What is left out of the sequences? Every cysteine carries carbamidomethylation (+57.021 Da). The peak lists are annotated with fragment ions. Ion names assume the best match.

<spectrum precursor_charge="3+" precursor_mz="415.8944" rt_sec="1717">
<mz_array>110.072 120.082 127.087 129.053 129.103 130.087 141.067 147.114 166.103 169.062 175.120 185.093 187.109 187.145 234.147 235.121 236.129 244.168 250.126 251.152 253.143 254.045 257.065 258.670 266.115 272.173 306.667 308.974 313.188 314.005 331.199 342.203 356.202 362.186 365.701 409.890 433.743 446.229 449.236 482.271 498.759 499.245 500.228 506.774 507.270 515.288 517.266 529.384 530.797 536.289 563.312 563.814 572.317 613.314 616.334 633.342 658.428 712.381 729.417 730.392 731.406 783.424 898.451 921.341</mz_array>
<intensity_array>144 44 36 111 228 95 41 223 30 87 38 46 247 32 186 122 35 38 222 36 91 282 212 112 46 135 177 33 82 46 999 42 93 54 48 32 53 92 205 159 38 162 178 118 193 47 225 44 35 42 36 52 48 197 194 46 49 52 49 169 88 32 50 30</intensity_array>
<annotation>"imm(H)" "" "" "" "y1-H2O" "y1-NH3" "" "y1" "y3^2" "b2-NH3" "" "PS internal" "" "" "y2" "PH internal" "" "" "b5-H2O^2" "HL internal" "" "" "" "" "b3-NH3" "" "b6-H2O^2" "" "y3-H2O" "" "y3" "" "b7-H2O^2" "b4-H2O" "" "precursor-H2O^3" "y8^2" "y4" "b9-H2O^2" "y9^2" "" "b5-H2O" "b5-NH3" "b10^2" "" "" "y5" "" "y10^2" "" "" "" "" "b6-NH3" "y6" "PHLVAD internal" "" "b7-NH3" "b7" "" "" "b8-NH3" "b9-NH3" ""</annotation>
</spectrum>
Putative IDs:
1. QGPPHLVADPSK, 99%
Monoisotopic mass: 1244.6513 Da
Error: +8.0 ppm
Share of listed intensity explained: 66%
Bonds covered: 9 of 11
Neutral mass: 1244.661 Da
Residues whose order the peaks leave open: Q1-G2, H5-L6

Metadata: The biological source of the sample is Homo sapiens. The method of fragmentation was HCD.